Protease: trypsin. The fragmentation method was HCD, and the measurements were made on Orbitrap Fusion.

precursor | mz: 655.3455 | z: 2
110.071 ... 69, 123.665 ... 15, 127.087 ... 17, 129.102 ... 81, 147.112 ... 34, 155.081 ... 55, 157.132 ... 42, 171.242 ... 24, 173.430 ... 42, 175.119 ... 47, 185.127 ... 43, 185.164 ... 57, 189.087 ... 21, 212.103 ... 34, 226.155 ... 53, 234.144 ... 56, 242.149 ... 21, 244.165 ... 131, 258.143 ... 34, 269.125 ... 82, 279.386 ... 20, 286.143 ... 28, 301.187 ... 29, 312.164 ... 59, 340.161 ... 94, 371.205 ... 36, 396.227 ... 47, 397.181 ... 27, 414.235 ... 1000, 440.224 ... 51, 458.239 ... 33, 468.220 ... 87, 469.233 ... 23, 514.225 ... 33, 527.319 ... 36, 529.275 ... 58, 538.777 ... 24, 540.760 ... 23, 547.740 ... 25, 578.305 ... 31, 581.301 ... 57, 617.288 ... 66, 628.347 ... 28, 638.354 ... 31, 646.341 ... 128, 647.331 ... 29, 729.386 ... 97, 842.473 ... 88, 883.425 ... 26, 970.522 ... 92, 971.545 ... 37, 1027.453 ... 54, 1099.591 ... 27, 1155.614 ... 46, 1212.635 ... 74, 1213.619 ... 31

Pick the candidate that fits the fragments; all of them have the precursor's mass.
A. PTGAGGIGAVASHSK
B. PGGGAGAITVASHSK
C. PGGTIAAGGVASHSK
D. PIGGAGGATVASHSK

B, that is, PGGGAGAITVASHSK.

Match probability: 99%
Matched peaks: 646.34 (precursor-H2O++), 729.39 (y7), 340.16 (b5), 970.52 (y10), 842.47 (y8), 468.22 (b7), 269.13 (b4), 129.10 (y1-H2O), 1212.64 (y14), 110.07 (imm. H), 312.16 (a5), 529.28 (y5), 581.30 (b8), 234.14 (y2), 155.08 (b2), 440.22 (y4-H2O), 1155.61 (y13), 371.21 (y3), 212.10 (b3), 258.14 (internal VAS), 147.11 (y1), 458.24 (y4), 578.31 (y13++), 628.35 (y6), 397.18 (b6), 538.78 (b13++), 242.15 (internal GAI), 127.09 (a2)